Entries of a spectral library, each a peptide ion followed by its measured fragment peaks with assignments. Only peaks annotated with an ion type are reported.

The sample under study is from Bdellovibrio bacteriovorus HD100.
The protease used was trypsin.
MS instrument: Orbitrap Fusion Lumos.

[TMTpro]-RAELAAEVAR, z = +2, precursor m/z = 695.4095
175.1186	144	y(1)
229.1290	25	y(2)-17
246.1554	14	y(2)
305.2150	15	intact tag
328.1982	13	y(3)-17
345.2239	118	y(3)
414.7482	15	b(5)-17(2+)
458.7809	12	b(6)(2+)
461.3157	52	b(1)
523.3009	180	b(7)(2+)
572.8349	102	b(8)(2+)
608.3535	68	b(9)(2+)
686.4026	67	p-18(2+)
686.8964	999	p-17(2+)
729.4233	72	y(7)
757.4529	11	b(4)-17
828.4843	24	b(5)-17
858.4647	24	y(8)
888.5586	11	a(6)
899.5263	13	b(6)-17
916.5522	20	b(6)
929.5028	107	y(9)
1017.5981	68	a(7)
1028.5646	29	b(7)-17
1045.5946	168	b(7)
1116.6665	20	a(8)
1144.6626	51	b(8)
1198.6624	17	b(9)-17
Estimated probability: 99%